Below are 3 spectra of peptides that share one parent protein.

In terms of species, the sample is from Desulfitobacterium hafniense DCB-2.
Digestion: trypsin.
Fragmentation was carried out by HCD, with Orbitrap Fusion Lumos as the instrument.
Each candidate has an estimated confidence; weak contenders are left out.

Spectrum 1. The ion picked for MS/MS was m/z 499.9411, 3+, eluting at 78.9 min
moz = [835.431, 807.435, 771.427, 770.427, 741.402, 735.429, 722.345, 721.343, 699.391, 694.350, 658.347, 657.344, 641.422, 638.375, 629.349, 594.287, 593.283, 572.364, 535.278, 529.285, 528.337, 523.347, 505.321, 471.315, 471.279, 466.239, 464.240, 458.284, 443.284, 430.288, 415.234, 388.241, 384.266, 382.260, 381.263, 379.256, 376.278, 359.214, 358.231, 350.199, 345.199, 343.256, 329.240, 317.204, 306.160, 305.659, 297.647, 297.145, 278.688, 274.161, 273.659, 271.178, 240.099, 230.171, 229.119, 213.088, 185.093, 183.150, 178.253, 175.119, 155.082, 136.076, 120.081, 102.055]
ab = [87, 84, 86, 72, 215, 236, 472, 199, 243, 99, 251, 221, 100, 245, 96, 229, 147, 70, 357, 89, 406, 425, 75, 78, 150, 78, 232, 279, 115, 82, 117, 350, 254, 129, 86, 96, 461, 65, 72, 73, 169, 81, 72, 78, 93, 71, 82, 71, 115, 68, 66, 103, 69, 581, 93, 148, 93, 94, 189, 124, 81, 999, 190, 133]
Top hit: (tmt)-TGM(ox)LDPDFK(tmt) [confident, 99%]
Matched peaks:
  376.278 y1
  523.347 y2
  638.375 y3
  735.429 y4
  388.241 b2
  535.278 b3
  359.214 y4-18(2+)
  471.279 b3-64
  699.391 b5-64
  120.081 imm F
  230.171 tag ion

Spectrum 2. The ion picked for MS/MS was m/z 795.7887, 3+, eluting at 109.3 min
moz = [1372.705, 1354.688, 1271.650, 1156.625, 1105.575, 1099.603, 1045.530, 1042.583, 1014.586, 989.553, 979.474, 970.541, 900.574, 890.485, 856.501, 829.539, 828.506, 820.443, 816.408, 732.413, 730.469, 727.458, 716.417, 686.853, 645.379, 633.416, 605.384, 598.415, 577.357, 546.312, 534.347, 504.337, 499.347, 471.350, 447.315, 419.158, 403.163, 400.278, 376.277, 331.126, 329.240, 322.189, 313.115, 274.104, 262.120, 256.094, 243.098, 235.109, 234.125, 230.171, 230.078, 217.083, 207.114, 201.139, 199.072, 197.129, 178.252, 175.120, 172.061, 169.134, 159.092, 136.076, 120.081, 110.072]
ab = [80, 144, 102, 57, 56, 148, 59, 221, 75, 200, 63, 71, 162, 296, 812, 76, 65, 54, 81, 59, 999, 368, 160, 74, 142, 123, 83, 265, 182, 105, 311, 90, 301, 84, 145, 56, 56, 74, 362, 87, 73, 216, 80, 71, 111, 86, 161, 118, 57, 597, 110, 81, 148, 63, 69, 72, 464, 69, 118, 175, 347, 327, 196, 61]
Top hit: (tmt)-GLVVEEWGGDTIAVPVSAK(tmt) [confident, 99%]
Matched peaks:
  376.277 y1
  447.315 y2
  534.347 y3
  633.416 y4
  730.469 y5
  829.539 y6
  900.574 y7
  400.278 b2
  499.347 b3
  598.415 b4
  727.458 b5
  856.501 b6
  1042.583 b7
  1099.603 b8
  1156.625 b9
  1271.650 b10
  1372.705 b11
  1354.688 b11-18
  471.350 a3
  828.506 a6
  1014.586 a7
  169.134 internal-VP-28
  197.129 internal-VP
  199.072 internal-DT-18
  217.083 internal-DT
  230.078 internal-GGD
  256.094 internal-GDT-18
  274.104 internal-GDT
  331.126 internal-GGDT
  159.092 imm W
  230.171 tag ion

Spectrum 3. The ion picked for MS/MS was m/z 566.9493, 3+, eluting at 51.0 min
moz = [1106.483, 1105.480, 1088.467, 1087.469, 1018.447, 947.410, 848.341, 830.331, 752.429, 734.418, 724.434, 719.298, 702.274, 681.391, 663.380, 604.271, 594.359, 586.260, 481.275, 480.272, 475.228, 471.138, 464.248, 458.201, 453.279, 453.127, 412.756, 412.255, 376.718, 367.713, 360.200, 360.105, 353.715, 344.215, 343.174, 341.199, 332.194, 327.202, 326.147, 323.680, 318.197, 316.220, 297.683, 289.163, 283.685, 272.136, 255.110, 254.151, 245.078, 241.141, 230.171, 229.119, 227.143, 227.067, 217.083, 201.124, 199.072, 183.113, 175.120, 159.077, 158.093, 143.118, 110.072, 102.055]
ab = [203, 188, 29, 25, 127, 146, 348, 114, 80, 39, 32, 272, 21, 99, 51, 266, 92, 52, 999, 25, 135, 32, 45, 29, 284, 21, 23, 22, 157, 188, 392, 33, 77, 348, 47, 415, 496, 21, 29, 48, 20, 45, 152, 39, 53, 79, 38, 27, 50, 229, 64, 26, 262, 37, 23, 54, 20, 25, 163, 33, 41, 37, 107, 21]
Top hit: (tmt)-NHLSAVEDQ(deam)DANR [confident, 99%]
Matched peaks:
  175.120 y1
  289.163 y2
  360.200 y3
  475.228 y4
  604.271 y5
  719.298 y6
  848.341 y7
  947.410 y8
  1018.447 y9
  1105.480 y10
  344.215 b1
  481.275 b2
  241.141 b2(2+)
  594.359 b3
  297.683 b3(2+)
  681.391 b4
  341.199 b4(2+)
  752.429 b5
  376.718 b5(2+)
  158.093 y1-17
  272.136 y2-17
  343.174 y3-17
  458.201 y4-17
  586.260 y5-18
  702.274 y6-17
  830.331 y7-18
  1087.469 y10-18
  464.248 b2-17
  663.380 b4-18
  332.194 b4-18(2+)
  734.418 b5-18
  367.713 b5-18(2+)
  316.220 a1
  453.279 a2
  724.434 a5
  159.077 internal-SA
  183.113 internal-LS-18
  201.124 internal-LS
  217.083 internal-ED-28
  227.067 internal-ED-18
  229.119 internal-VE
  245.078 internal-ED
  360.105 internal-DQ(deam)D
  102.055 imm E
  110.072 imm H
  230.171 tag ion
  1088.467 y10-18 iso1
  1106.483 y10 iso1

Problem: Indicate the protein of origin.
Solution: Translation initiation factor IF-2 (infB, Q24UI6).

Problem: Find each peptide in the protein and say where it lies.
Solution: NHLSAVEDQDANR (32-44), GLVVEEWGGDTIAVPVSAK (600-618), TGMLDPDFK (865-873).

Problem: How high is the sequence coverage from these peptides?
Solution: Out of 971 residues, 41; that is 4%.